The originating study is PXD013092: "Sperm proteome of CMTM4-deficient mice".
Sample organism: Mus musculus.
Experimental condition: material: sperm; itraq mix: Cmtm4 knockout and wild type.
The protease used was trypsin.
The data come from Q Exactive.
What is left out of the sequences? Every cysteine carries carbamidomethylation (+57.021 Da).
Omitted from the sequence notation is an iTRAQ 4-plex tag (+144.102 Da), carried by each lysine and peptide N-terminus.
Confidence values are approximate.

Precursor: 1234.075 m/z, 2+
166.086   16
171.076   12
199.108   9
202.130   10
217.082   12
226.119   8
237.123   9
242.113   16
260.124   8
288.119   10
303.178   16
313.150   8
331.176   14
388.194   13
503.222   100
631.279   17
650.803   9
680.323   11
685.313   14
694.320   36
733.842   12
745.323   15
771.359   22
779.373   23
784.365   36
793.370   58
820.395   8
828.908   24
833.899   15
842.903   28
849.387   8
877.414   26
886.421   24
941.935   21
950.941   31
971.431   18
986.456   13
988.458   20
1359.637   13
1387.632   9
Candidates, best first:
1) GEGDQNSRPQSSPTVSEATSAAF (prob. 99%)
PTMs: only the fixed ones; Elemental formula: C98[13C]3H159N30[15N]O41; Matched intensity: 86%; Bond coverage: 16 of 22; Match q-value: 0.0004; Organism: Mus musculus; Measured neutral mass: 2466.135 Da; Specificity: one end was not made by the enzyme
Explained peaks: 166.086 y1, 199.108 internal PT, 202.130 b1, 217.082 internal SE, 226.119 internal PQ, 237.123 y2, 242.113 internal ATS-H2O, 260.124 internal ATS, 288.119 internal SEA, 303.178 a2, 313.150 internal PQS, 331.176 b2, 388.194 b3, 503.222 b4, 631.279 b5, 650.803 b11^2+, 685.313 b12-H2O^2+, 694.320 b12^2+, 733.842 b13-H2O^2+, 745.323 b6, 784.365 b14-H2O^2+, 793.370 b14^2+, 833.899 b15-H2O^2+, 842.903 b15^2+, 877.414 b16-H2O^2+, 886.421 b16^2+, 941.935 b17-H2O^2+, 950.941 b17^2+, 971.431 b8-NH3, 986.456 b18^2+, 988.458 b8, 1359.637 a12, 1387.632 b12